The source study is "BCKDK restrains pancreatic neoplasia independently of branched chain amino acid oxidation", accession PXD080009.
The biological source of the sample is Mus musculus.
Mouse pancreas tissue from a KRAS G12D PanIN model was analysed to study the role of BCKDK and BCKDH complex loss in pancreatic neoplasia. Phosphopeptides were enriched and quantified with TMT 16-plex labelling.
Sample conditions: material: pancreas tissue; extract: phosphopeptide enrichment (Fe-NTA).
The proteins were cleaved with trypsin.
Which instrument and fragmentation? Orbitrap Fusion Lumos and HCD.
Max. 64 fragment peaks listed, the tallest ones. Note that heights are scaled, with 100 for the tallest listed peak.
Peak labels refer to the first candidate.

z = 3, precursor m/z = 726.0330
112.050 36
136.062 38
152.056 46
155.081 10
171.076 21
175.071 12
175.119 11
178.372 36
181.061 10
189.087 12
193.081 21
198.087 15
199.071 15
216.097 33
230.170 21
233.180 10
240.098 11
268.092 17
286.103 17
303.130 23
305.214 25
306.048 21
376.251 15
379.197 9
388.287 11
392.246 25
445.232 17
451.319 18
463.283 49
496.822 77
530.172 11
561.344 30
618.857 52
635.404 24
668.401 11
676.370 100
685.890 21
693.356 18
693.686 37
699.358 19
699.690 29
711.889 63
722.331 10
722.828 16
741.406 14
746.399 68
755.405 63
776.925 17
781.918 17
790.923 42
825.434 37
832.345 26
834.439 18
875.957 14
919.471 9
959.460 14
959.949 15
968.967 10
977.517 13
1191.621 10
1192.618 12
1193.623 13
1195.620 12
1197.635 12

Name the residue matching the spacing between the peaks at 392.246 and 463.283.
The residue mass of alanine (A) is 71.037, which matches the gap of 71.037.

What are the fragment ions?
b7++ (676.370); b4++ (496.822); b9-H2O++ (746.399); b8++ (711.889); b9++ (755.405); b6++ (618.857); b2+ (463.283); b10++ (790.923); b11-H2O++ (825.434); internal-SQ (216.097); b5++ (561.344); b1+ (392.246); cleaved tag (305.214); y3-H2O+ (303.130); y2+ (193.081); internal-ST-H2O (171.076); b11++ (834.439); b10-H2O++ (781.918); internal-SQ-H2O (198.087); b12-H2O++ (875.957); y2-H2O+ (175.071); internal-ST (189.087); b13-H2O++ (919.471)

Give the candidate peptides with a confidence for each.
[+304.2071]-SAPK[+304.2071]EDDASASTSQSS
How sure: almost certain

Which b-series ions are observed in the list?
b1, b2, b4, b5, b6, b7, b8, b9, b10 and b11.